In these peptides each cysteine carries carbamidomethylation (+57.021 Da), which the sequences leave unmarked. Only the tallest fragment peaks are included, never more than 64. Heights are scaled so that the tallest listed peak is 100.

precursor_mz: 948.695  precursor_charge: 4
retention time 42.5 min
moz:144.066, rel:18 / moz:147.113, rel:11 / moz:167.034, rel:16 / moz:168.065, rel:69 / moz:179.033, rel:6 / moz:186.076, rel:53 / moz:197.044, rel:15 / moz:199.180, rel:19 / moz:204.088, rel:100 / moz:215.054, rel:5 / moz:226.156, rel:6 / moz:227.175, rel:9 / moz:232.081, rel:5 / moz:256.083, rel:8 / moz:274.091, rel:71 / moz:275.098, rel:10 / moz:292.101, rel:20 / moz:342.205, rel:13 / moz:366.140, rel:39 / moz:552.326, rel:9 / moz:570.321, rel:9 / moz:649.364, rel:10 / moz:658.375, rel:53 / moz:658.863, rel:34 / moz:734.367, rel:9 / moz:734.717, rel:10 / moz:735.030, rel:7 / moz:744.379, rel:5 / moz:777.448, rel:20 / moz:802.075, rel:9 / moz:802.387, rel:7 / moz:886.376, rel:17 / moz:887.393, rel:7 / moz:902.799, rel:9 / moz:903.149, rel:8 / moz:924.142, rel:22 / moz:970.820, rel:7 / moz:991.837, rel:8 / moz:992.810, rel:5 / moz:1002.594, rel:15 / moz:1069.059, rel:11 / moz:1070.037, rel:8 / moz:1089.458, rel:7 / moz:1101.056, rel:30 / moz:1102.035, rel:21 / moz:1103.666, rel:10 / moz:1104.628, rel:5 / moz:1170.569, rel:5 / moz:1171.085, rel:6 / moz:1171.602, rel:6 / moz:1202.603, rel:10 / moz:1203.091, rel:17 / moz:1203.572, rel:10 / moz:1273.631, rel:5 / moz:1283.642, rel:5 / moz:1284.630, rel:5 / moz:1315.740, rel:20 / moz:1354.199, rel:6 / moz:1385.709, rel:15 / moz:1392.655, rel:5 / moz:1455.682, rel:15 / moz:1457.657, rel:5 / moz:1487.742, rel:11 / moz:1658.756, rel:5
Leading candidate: unknown

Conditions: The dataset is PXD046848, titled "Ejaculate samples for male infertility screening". Source organism: Homo sapiens. The sample: material: spermatozoa; clinical group: healthy normozoospermic fertile. Digest: trypsin. Instrument | Q Exactive HF.